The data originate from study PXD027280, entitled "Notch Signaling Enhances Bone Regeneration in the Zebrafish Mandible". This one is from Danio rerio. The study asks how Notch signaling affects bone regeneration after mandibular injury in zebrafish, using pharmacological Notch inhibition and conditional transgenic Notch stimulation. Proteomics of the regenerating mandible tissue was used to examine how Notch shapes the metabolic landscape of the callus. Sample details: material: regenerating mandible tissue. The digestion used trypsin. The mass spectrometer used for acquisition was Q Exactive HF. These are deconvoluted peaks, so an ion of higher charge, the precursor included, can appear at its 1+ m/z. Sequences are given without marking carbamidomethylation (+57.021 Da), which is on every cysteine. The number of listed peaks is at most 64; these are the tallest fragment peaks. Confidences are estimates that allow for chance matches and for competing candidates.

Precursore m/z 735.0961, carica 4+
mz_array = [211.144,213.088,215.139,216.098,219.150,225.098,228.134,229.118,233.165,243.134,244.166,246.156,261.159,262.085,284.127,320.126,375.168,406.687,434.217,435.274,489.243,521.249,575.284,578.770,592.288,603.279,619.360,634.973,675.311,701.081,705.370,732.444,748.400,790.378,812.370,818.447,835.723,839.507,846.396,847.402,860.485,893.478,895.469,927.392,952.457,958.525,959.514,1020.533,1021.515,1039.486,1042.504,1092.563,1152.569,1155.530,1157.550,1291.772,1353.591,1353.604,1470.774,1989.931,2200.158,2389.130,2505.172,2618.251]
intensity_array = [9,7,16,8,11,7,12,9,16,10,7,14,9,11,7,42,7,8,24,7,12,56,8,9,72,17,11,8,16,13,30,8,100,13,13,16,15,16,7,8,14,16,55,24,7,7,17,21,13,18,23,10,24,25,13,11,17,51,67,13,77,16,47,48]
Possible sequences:
1) DGFLDATEVSHWILPTEVDHADNEAR, strong, 90%
Formula: C128H189N35O45; Theoretical neutral mass: 2936.3577 Da; Precursor error: -0.8 ppm; Intensity explained: 24%; Backbone bonds with an ion: 11 of 25; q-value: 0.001
Peak annotations: y2 (246.156), b3 (320.126), y7^2 (406.687), y4 (489.243), y16^3 (634.973), y6 (675.311), y14^2 (790.378), y7 (812.370), y22^3 (835.723), y8 (927.392), y12 (1353.604), y17 (1989.931), y22 (2505.172), y23 (2618.251)